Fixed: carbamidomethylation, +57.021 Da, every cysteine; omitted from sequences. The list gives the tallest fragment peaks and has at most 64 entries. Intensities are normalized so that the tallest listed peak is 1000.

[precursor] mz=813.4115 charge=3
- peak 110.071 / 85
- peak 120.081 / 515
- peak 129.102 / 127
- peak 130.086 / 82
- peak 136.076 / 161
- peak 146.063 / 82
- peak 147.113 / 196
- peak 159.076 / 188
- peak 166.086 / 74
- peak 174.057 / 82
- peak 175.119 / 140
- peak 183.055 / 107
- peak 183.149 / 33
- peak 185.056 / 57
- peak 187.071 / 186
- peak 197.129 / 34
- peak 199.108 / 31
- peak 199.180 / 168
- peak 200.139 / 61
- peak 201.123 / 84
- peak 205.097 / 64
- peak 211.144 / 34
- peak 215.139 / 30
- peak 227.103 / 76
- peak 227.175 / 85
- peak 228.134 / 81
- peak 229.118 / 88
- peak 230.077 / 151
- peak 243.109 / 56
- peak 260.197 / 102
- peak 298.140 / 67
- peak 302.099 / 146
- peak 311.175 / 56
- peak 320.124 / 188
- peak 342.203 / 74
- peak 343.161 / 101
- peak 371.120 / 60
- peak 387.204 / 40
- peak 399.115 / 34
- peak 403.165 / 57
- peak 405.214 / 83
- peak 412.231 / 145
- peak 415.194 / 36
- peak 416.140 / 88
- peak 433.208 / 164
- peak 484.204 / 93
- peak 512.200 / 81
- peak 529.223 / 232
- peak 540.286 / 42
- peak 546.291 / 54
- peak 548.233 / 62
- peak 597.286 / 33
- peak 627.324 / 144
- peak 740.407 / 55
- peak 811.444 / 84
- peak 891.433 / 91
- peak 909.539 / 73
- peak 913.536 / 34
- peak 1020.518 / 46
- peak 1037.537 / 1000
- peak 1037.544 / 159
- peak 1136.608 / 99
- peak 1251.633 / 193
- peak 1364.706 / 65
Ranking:
- N[Deamidated]ADNLLLDGFLDVPEALSQHQK (95%)
Mods: deamidation on N1 | Elemental formula: C107H168N28O37 | Calculated mass: 2437.2125 Da | Matched intensity: 74% | Bonds covered: 14 of 21 | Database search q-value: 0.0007 | Order not fixed by the main ion series: N1-A2, L6-F10, P14-E15, H20-Q21
Explained peaks:
110.071	Imm-H
120.081	Imm-F
129.102	y1-H2O+
130.086	y1-NH3+
147.113	y1+
159.076	a2+
187.071	b2+
197.129	int VP
199.108	int PE-CO
199.180	int LL-CO
200.139	int NL-CO
201.123	int LS
205.097	int GF
227.103	int PE
227.175	int LL
228.134	int NL
229.118	int LD
230.077	int DN
298.140	int PEA
302.099	b3+
320.124	int DGF
342.203	int LLD
343.161	int DNL
399.115	b4-NH3+
412.231	y3+
416.140	b4+
433.208	int LDGF
512.200	b5-NH3+
529.223	b5+
540.286	y4+
627.324	y5+
740.407	y6+
811.444	y7+
1020.518	y9-NH3+
1037.537	y9+
1136.608	y10+
1251.633	y11+
1364.706	y12+

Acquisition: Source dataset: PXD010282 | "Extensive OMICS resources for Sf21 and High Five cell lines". Organisms in this study: Spodoptera frugiperda and Trichoplusia ni. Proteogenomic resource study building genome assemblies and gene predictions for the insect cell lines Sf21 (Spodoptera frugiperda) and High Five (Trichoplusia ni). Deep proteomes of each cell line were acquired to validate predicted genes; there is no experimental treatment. Sample details: strain: Sf21; material: cells; extract: tryptic peptides, high pH reversed-phase prefractionated; method: MaxQuant Andromeda peak list, HCD FTMS. Enzymatic digestion was performed using trypsin. Multiply charged fragments may be listed at their singly charged m/z, since the data were charge-deconvoluted.